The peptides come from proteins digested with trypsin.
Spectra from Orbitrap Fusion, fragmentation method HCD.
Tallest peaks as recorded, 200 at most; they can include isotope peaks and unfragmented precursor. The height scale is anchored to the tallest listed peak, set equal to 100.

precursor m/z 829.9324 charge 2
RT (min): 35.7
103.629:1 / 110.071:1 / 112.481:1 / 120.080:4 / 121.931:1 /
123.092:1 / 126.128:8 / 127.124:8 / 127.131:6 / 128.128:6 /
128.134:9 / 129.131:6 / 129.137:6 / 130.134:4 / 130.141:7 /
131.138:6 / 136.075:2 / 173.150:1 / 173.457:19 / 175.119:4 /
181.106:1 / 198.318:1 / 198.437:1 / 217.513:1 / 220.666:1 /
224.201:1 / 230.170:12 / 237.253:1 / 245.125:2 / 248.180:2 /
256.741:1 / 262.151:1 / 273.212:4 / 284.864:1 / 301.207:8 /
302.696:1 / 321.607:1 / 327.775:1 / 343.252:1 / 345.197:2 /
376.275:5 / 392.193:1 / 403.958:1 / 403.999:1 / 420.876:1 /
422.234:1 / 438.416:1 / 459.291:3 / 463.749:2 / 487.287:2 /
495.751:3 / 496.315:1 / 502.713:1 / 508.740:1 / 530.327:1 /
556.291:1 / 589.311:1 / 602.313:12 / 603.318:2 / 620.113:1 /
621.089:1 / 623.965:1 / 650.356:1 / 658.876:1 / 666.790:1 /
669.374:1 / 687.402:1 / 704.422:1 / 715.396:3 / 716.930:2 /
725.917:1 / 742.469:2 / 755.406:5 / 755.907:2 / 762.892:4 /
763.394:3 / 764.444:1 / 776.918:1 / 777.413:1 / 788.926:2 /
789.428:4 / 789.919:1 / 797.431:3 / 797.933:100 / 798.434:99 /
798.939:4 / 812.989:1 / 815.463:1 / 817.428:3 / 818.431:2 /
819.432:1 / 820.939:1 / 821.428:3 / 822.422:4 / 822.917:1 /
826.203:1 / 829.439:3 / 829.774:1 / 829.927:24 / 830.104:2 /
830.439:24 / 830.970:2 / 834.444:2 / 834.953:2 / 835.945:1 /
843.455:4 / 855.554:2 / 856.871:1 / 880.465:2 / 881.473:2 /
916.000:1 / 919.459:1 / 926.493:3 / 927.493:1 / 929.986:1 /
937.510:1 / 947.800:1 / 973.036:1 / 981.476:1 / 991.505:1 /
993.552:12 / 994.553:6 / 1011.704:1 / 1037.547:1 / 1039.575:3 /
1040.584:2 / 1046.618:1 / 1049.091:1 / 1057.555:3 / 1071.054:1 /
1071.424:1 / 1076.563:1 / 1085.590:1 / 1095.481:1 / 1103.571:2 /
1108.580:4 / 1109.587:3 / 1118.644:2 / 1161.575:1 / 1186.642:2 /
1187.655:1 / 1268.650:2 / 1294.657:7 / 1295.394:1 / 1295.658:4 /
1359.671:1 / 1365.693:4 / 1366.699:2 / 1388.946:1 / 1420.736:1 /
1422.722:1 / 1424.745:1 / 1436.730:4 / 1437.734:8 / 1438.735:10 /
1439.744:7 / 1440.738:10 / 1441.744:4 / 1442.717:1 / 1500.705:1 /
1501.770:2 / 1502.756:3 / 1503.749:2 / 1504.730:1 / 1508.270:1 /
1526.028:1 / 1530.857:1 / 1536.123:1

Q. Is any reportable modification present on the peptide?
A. Yes. To be listed: a TMT 6/10/11-plex tag on the N-terminus and oxidation on M6.

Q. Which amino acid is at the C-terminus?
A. R, that is, arginine.

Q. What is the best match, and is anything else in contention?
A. (+229.16)-AWDIQM(+15.99)LFFSR, 0.99

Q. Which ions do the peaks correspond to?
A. 120.080 = immonium F, 126.128 = tag reporter, 127.124 = tag reporter, 127.131 = tag reporter, 128.128 = tag reporter, 128.134 = tag reporter, 129.131 = tag reporter, 129.137 = tag reporter, 130.134 = tag reporter, 130.141 = tag reporter, 131.138 = tag reporter, 175.119 = y1, 230.170 = whole tag, 245.125 = y2-NH3, 262.151 = y2, 273.212 = a1, 301.207 = b1, 392.193 = y3-NH3, 459.291 = a2, 487.287 = b2, 556.291 = y4, 602.313 = b3, 603.318 = b3 13C, 669.374 = y5, 687.402 = a4, 715.396 = b4, 797.933 = precursor-CH4SO^2, 798.434 = precursor-CH4SO^2 13C, 798.939 = precursor-CH4SO^2 13C2, 815.463 = a5, 829.927 = precursor^2, 843.455 = b5, 880.465 = y7-CH4SO, 881.473 = y7-CH4SO 13C, 926.493 = b6-CH4SO, 927.493 = b6-CH4SO 13C, 993.552 = y8-CH4SO, 994.553 = y8-CH4SO 13C, 1039.575 = b7-CH4SO, 1040.584 = b7-CH4SO 13C, 1057.555 = y8, 1103.571 = b7, 1108.580 = y9-CH4SO, 1109.587 = y9-CH4SO 13C, 1186.642 = b8-CH4SO, 1187.655 = b8-CH4SO 13C, 1294.657 = y10-CH4SO, 1295.658 = y10-CH4SO 13C, 1420.736 = b10-CH4SO